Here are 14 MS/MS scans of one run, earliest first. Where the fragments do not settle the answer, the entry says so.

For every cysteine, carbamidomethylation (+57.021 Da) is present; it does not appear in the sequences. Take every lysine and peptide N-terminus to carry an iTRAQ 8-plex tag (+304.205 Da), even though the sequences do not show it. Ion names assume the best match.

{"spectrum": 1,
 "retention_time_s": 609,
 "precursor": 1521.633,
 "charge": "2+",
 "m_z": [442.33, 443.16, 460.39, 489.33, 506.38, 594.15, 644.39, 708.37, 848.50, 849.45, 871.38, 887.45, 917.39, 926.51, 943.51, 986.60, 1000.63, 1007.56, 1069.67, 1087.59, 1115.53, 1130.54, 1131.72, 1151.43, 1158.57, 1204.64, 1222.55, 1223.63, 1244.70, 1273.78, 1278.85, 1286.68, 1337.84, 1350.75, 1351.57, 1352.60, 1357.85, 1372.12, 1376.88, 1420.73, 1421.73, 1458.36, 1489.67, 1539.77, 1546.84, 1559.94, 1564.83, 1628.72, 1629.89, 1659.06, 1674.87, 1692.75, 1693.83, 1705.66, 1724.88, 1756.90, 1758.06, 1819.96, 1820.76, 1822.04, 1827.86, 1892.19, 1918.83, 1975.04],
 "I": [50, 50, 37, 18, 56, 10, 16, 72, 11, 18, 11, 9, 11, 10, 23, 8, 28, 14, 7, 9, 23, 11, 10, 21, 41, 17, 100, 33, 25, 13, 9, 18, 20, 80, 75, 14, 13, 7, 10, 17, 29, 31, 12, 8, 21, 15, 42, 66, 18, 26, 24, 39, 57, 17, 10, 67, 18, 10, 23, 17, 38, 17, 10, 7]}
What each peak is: 506.38 y4, 708.37 y6, 1007.56 y9, 1151.43 y11, 1222.55 y12, 1692.75 y16, 917.39 b6, 1350.75 b11, 1421.73 b12, 1820.76 b15, 489.33 y4-NH3, 1204.64 y12-H2O, 1273.78 y25-H2O(2+), 986.60 b7-H2O, 1130.54 b9-H2O, 1131.72 b9-H2O iso1, 1223.63 y12 iso1, 1351.57 b11 iso1
Match: SSDVHSSGSSDAHM[+15.9949]DASGPSDSDM[+15.9949]PSR, probability 0.90
Matched intensity: 38% | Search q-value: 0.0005 | Measured neutral mass: 3041.251 Da

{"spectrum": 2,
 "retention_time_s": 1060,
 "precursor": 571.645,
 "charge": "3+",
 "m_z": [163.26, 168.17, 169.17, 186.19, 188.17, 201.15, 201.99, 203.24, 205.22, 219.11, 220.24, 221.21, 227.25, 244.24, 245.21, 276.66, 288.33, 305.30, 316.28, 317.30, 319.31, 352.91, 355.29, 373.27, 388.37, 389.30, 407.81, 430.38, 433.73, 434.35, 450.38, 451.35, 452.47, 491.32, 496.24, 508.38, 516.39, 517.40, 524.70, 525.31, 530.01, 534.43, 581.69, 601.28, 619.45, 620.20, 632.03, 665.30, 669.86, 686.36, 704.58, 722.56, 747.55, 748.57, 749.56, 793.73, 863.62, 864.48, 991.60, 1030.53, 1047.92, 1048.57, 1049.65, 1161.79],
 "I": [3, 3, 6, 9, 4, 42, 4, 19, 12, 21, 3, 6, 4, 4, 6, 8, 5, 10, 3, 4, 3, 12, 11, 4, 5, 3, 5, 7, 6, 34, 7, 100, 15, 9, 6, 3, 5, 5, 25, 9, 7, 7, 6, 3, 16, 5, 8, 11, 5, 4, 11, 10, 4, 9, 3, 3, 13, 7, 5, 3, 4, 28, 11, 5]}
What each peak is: 451.35 y1, 276.66 y2(2+), 722.56 y4, 434.35 b1, 491.32 b2, 619.45 b3, 748.57 b4, 863.62 b5, 991.60 b6, 1048.57 b7, 524.70 b7(2+), 1161.79 b8, 534.43 y2-H2O, 704.58 y4-H2O, 1030.53 b7-H2O, 452.47 y1 iso1, 749.56 b4 iso1, 864.48 b5 iso1, 1049.65 b7 iso1
Match: EGQEDQGLTK, probability 0.99
Matched intensity: 50% | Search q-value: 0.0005 | Measured neutral mass: 1711.913 Da

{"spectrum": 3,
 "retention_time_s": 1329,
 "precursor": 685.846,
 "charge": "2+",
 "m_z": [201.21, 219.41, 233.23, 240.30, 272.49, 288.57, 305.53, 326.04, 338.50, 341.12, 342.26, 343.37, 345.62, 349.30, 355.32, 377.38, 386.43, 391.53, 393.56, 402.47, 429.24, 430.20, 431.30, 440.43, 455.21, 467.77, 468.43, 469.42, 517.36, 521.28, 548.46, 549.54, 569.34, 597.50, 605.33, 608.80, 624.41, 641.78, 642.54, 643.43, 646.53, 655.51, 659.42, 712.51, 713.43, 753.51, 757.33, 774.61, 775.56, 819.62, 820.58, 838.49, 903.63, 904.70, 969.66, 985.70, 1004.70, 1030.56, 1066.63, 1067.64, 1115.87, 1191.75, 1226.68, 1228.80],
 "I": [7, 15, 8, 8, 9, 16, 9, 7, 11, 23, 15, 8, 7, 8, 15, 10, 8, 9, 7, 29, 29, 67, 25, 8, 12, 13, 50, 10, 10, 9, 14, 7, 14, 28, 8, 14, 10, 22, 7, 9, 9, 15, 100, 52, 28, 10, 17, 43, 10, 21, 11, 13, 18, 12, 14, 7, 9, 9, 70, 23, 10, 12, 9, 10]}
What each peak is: 402.47 y4, 659.42 y6, 774.61 y7, 903.63 y8, 468.43 b1, 597.50 b2, 712.51 b3, 969.66 b5, 440.43 a1, 569.34 a2, 469.42 b1 iso1, 713.43 b3 iso1, 775.56 y7 iso1, 904.70 y8 iso1
Match: YEDQELGGR, probability 0.95
Matched intensity: 37% | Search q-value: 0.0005 | Measured neutral mass: 1369.677 Da

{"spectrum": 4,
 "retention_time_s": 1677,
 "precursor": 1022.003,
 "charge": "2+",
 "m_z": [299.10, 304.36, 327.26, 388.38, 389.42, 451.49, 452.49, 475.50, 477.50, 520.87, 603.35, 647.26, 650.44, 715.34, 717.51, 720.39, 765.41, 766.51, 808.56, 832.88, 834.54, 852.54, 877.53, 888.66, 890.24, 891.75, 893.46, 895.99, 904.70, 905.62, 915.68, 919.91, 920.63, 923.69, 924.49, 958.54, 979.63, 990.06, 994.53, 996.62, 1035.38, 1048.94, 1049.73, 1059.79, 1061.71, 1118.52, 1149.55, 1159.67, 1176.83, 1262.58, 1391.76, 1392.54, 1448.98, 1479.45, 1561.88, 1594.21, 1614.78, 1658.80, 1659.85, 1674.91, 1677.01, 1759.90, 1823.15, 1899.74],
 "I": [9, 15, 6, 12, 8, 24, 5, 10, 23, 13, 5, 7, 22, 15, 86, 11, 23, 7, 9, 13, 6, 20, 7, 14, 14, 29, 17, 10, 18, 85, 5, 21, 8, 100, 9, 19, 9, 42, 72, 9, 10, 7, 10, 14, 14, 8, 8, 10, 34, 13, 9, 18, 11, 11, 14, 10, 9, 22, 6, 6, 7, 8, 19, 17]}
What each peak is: 717.51 y7, 832.88 y8, 919.91 y9, 1048.94 y10, 1176.83 y11, 1391.76 y13, 451.49 y9-H2O(2+), 1159.67 y11-NH3
Match: M[+15.9949]AENTQESDSVIATAR, probability 0.90
Matched intensity: 18% | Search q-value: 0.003 | Measured neutral mass: 2041.991 Da

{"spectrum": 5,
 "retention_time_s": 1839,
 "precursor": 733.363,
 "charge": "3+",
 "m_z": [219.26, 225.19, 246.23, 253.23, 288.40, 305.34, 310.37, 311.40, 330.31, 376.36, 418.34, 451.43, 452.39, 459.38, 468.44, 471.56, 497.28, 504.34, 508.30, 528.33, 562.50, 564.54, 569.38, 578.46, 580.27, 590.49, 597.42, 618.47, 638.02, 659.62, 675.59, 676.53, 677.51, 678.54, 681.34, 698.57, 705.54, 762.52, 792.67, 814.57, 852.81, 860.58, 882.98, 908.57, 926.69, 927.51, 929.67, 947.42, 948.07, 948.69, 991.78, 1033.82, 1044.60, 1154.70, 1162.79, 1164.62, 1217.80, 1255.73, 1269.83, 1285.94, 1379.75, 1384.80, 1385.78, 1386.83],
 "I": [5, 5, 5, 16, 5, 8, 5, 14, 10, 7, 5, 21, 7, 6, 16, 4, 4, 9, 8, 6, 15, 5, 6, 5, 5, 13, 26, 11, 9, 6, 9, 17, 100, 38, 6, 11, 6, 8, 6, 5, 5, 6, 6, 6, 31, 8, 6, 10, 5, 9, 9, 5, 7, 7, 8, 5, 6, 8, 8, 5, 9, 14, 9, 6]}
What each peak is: 451.43 y1, 677.51 y3, 814.57 y4, 929.67 y5, 1044.60 y6, 468.44 b1, 597.42 b2, 698.57 b3, 926.69 b5, 1154.70 b7, 1269.83 b8, 1384.80 b9, 562.50 y2-H2O, 659.62 y3-H2O, 1255.73 y8-NH3, 792.67 y11-H2O(2+), 908.57 b5-H2O, 452.39 y1 iso1, 678.54 y3 iso1, 927.51 b5 iso1, 1385.78 b9 iso1
Match: YETLDNNDDHPEK, probability 0.99
Matched intensity: 53% | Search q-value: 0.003 | Measured neutral mass: 2197.067 Da

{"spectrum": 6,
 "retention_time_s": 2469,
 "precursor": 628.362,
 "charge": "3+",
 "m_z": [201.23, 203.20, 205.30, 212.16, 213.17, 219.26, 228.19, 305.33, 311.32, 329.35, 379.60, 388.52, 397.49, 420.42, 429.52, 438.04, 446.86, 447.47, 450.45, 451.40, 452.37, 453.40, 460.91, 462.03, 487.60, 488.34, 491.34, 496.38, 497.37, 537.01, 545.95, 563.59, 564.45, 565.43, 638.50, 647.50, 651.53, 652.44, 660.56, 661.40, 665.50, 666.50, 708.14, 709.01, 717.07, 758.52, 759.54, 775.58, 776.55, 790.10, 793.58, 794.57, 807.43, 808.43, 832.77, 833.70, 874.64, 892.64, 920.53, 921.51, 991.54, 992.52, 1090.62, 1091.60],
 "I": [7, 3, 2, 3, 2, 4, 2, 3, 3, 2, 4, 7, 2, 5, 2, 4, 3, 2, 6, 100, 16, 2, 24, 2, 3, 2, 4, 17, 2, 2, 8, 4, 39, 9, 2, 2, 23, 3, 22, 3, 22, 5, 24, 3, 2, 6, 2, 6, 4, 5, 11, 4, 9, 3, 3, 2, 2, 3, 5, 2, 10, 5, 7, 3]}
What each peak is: 451.40 y1, 564.45 y2, 665.50 y3, 793.58 y4, 892.64 y5, 446.86 y5(2+), 420.42 b1, 491.34 b2, 807.43 b5, 920.53 b6, 460.91 b6(2+), 991.54 b7, 496.38 b7(2+), 1090.62 b8, 545.95 b8(2+), 660.56 b10(2+), 717.07 b11(2+), 775.58 y4-H2O, 874.64 y5-H2O, 651.53 b10-H2O(2+), 708.14 b11-H2O(2+), 452.37 y1 iso1, 565.43 y2 iso1, 666.50 y3 iso1, 794.57 y4 iso1, 808.43 b5 iso1, 921.51 b6 iso1, 992.52 b7 iso1, 1091.60 b8 iso1
Match: DASDNLAVQTLK, probability 0.99
Matched intensity: 78% | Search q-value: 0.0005 | Measured neutral mass: 1882.064 Da

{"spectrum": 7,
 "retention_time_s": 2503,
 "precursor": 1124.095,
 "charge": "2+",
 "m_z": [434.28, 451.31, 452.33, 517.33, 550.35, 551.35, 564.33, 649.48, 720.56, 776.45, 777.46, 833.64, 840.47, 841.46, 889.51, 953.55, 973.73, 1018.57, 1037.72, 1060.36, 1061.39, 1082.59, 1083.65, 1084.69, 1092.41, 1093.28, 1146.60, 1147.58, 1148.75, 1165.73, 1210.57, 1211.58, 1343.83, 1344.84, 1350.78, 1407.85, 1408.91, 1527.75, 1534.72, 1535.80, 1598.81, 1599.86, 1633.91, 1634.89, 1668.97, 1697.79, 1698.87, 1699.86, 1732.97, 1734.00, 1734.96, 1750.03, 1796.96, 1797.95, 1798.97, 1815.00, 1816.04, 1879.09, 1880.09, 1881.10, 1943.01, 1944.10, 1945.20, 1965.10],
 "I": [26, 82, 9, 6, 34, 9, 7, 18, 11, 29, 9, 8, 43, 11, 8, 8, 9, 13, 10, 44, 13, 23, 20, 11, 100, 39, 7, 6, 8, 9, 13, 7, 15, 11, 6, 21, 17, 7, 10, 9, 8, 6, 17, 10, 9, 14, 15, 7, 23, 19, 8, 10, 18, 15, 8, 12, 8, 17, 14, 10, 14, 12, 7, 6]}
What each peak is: 451.31 y1, 550.35 y2, 649.48 y3, 720.56 y4, 833.64 y5, 1037.72 y7, 1165.73 y8, 1407.85 y10, 434.28 b1, 840.47 b5, 953.55 b6, 1082.59 b7, 1210.57 b8, 1527.75 b11, 1598.81 b12, 1697.79 b13, 1148.75 y8-NH3, 564.33 b2-NH3, 1796.96 b14 or y14-NH3, 452.33 y1 iso1, 551.35 y2 iso1, 841.46 b5 iso1, 1211.58 b8 iso1, 1408.91 y10 iso1, 1599.86 b12 iso1, 1698.87 b13 iso1
Match: EM[+15.9949]SGDLEQGM[+15.9949]LAVVK, probability 0.99
Matched intensity: 43% | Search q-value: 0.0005 | Measured neutral mass: 2246.175 Da

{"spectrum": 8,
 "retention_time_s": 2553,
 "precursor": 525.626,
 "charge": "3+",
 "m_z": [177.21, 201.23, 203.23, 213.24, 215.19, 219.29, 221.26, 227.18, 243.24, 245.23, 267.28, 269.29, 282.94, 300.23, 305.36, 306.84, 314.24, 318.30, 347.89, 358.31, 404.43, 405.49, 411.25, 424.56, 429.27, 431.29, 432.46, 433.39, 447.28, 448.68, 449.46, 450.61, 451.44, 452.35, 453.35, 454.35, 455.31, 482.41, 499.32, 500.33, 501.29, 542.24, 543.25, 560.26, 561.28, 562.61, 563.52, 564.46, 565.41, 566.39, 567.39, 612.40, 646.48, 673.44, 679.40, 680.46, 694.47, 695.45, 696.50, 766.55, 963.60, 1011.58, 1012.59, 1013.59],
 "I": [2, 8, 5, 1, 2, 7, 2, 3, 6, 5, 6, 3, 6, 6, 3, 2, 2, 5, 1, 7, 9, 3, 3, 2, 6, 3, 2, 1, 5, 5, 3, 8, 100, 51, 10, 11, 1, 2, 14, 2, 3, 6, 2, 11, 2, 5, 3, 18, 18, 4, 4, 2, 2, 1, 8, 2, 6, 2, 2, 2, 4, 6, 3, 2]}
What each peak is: 451.44 y3, 564.46 y4, 318.30 y5(2+), 1011.58 b6, 1012.59 b6 iso1
Match: FIDFLAIEM[+15.9949]R, probability 0.35
Measured neutral mass: 1573.856 Da

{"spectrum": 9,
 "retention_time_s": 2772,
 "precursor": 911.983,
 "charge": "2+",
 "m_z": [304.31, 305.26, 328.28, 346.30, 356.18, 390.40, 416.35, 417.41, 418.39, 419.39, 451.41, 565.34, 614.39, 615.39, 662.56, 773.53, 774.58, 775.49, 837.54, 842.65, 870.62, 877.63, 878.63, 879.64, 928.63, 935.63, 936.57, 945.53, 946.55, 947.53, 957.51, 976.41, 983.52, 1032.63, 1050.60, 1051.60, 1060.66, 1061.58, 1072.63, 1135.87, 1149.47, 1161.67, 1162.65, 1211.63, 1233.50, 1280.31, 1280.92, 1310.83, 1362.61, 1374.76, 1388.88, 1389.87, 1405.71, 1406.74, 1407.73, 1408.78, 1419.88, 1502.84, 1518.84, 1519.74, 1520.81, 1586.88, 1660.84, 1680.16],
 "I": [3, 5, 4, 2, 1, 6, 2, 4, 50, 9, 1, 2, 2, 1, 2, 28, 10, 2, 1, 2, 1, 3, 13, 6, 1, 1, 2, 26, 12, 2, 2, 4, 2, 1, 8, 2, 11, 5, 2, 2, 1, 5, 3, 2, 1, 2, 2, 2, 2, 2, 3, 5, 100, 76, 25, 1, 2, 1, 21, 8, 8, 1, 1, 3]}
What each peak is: 416.35 y3, 773.53 y6, 945.53 y8, 1060.66 y9, 1161.67 y10, 1405.71 y12, 418.39 b1, 662.56 b3, 878.63 b5, 935.63 b6, 1050.60 b7, 1520.81 b11, 1032.63 b7-H2O, 1389.87 b10-H2O, 1502.84 b11-H2O, 390.40 a1, 419.39 b1 iso1, 774.58 y6 iso1, 879.64 b5 iso1, 946.55 y8 iso1, 1051.60 b7 iso1, 1061.58 y9 iso1, 1162.65 y10 iso1, 1406.74 y12 iso1
Match: LPFTDGDTQQLQR, probability 0.99
Matched intensity: 75% | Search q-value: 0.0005 | Measured neutral mass: 1821.951 Da

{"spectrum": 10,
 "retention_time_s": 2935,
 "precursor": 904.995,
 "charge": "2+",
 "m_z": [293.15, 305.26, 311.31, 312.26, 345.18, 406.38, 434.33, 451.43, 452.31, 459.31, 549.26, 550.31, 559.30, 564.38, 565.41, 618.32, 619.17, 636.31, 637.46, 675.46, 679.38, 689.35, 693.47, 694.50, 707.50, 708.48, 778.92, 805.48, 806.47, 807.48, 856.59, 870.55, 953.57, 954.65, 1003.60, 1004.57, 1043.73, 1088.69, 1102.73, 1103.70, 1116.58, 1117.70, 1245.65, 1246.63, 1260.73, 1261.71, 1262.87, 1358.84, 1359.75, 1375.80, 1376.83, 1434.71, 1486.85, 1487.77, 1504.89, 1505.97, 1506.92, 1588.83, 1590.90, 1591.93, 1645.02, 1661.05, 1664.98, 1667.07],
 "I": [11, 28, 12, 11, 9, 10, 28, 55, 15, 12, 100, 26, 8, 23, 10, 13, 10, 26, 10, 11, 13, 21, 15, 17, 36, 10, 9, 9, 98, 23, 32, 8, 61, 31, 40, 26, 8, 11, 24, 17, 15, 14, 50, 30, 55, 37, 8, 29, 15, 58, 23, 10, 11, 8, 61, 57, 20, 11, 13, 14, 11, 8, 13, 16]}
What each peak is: 451.43 y1, 564.38 y2, 693.47 y3, 856.59 y4, 1003.60 y5, 1102.73 y6, 1260.73 y8, 1375.80 y9, 434.33 b1, 549.26 b2, 636.31 b3, 707.50 b4, 806.47 b5, 953.57 b6, 1116.58 b7, 1245.65 b8, 675.46 y3-H2O, 618.32 b3-H2O, 689.35 b4-H2O, 406.38 a1, 679.38 a4, 1358.84 b9 or y9-NH3, 452.31 y1 iso1, 550.31 b2 iso1, 565.41 y2 iso1, 637.46 b3 iso1, 708.48 b4 iso1, 807.48 b5 iso1, 954.65 b6 iso1, 1004.57 y5 iso1, 1103.70 y6 iso1, 1246.63 b8 iso1, 1261.71 y8 iso1, 1376.83 y9 iso1
Match: EDSAVFYELK, probability 0.99
Matched intensity: 70% | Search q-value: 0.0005 | Measured neutral mass: 1807.975 Da

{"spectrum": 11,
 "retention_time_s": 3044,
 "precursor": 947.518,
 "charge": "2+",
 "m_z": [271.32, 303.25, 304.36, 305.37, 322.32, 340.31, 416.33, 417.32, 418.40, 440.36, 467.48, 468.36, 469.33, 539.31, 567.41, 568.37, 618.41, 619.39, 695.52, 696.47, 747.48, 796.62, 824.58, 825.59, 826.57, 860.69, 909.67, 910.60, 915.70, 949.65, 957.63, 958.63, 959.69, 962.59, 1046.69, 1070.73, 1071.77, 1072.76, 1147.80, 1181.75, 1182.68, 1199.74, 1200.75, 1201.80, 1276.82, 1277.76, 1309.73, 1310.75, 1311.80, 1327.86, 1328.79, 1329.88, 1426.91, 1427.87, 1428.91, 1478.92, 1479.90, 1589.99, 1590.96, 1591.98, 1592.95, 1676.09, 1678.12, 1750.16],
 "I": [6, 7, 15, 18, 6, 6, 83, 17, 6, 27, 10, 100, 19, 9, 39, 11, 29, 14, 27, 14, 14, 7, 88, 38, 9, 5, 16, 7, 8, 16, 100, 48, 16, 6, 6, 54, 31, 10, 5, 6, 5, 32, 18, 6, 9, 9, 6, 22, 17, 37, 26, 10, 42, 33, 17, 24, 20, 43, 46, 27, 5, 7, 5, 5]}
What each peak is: 416.33 y4, 618.41 y6, 747.48 y7, 860.69 y8, 957.63 y9, 1070.73 y10, 1199.74 y11, 1327.86 y12, 1426.91 y13, 468.36 b1, 567.41 b2, 695.52 b3, 824.58 b4, 1147.80 b7, 1276.82 b8, 1478.92 b10, 271.32 y2-NH3, 1181.75 y11-H2O, 1309.73 y12-H2O, 1310.75 y12-NH3, 440.36 a1, 796.62 a4, 909.67 a5, 417.32 y4 iso1, 469.33 b1 iso1, 568.37 b2 iso1, 619.39 y6 iso1, 696.47 b3 iso1, 825.59 b4 iso1, 958.63 y9 iso1, 1071.77 y10 iso1, 1200.75 y11 iso1, 1277.76 b8 iso1, 1311.80 y12-NH3 iso1, 1328.79 y12 iso1, 1427.87 y13 iso1, 1479.90 b10 iso1
Match: YVQELPLESDGALR, probability 0.99
Matched intensity: 77% | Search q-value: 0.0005 | Measured neutral mass: 1893.021 Da

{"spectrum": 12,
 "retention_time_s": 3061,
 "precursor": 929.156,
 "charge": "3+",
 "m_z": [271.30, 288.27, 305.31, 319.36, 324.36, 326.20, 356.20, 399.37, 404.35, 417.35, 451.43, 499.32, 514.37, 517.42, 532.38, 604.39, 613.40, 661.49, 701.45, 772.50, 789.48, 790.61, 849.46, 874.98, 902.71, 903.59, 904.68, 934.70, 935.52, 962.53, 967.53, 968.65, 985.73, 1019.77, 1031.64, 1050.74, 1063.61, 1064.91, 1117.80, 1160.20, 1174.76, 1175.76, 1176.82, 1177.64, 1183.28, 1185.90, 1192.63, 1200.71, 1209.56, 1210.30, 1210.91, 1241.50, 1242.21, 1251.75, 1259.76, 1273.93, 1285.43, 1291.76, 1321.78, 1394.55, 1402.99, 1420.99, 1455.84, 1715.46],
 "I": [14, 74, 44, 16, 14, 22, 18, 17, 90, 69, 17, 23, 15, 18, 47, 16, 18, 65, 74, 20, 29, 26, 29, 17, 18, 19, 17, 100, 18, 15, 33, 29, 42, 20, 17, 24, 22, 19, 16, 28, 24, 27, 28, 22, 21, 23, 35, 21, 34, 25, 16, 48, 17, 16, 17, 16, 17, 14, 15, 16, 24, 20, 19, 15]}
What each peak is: 288.27 y2, 417.35 y3, 532.38 y4, 789.48 y6, 1019.77 y14(2+), 404.35 b1, 934.70 b6, 1063.61 b7, 271.30 y2-NH3, 399.37 y3-H2O, 772.50 y6-NH3, 1031.64 y8-H2O, 514.37 y4-H2O or b2-H2O, 661.49 b3 or y5, 935.52 b6 iso1
Match: VQESADELQKM[+15.9949]LQEDELR, probability 0.99
Matched intensity: 35% | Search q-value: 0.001 | Measured neutral mass: 2784.446 Da

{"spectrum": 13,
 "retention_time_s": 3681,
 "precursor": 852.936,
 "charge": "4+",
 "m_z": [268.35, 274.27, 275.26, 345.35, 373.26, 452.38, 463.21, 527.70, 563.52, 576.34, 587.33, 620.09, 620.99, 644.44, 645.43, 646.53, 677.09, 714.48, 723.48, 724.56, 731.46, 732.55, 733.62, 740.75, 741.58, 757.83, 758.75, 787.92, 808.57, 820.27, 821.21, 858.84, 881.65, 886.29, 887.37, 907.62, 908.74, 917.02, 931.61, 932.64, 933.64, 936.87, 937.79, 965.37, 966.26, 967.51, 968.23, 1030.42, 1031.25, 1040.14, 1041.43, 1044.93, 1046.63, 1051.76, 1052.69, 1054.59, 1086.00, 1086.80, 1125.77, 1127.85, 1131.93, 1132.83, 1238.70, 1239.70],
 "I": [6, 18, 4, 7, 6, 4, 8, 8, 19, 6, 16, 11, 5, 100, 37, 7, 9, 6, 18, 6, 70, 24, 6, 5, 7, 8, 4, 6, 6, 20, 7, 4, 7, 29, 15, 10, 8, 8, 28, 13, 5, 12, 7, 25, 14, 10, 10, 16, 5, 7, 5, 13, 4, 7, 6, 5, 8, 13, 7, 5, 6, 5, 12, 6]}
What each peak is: 274.27 y2, 345.35 y3, 587.33 y5, 644.44 y6, 731.46 y7, 931.61 y9, 886.29 y17(2+), 936.87 y18(2+), 965.37 y19(2+), 1086.00 y21(2+), 452.38 b1, 808.57 b5, 907.62 b6, 1054.59 b7, 1125.77 b8, 563.52 b8(2+), 1238.70 b9, 620.09 b9(2+), 714.48 y7-NH3, 917.02 b15-H2O(2+), 1051.76 b18-H2O(2+), 645.43 y6 iso1, 732.55 y7 iso1, 908.74 b6 iso1, 932.64 y9 iso1
Match: M[+15.9949]GVEAVM[+15.9949]ALLEGTPDTPACVVSLSGNQAVR, probability 0.99
Matched intensity: 61% | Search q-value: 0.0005 | Measured neutral mass: 3407.715 Da

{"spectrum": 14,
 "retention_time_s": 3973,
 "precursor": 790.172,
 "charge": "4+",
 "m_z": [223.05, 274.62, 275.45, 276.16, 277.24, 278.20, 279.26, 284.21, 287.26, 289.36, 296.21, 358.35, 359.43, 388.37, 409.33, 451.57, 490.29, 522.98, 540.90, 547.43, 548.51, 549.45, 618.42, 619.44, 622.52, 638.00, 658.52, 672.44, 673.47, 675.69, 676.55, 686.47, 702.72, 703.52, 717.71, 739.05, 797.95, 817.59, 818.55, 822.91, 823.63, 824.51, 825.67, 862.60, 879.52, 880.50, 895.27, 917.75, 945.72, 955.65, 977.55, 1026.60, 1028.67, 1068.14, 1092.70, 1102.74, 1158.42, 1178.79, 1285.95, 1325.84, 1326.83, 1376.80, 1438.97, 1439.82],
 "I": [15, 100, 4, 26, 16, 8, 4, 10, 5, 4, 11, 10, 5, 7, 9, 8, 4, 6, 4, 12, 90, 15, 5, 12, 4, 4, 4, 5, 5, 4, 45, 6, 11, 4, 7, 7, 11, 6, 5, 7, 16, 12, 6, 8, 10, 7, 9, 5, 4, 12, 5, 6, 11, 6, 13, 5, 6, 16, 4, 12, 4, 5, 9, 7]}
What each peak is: 451.57 y1, 548.51 y2, 619.44 y3, 676.55 y4, 823.63 y5, 739.05 y11(2+), 547.43 b2, 618.42 b3, 1178.79 b9, 1325.84 b10, 1438.97 b11, 1068.14 b17(2+), 658.52 y4-H2O, 1102.74 b18-H2O(2+), 274.62 y2(2+) or b2(2+), 549.45 y2 iso1, 1326.83 b10 iso1, 1439.82 b11 iso1
Match: ELAAEM[+15.9949]AAAFLNENLPESIFGAPK, probability 0.99
Matched intensity: 52% | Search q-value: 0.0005 | Measured neutral mass: 3156.659 Da

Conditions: organism=Rattus rattus. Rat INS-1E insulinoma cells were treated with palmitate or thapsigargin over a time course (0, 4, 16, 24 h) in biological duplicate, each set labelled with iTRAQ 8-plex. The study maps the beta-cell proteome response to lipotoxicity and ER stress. Recorded for this sample: material: INS-1E insulinoma cells; strain: INS-1E. The peptides come from proteins digested with trypsin. The measurements used LTQ Orbitrap Velos as the mass spectrometer and CID for fragmentation. Fragment masses are of low resolution, good to about 0.5 m/z.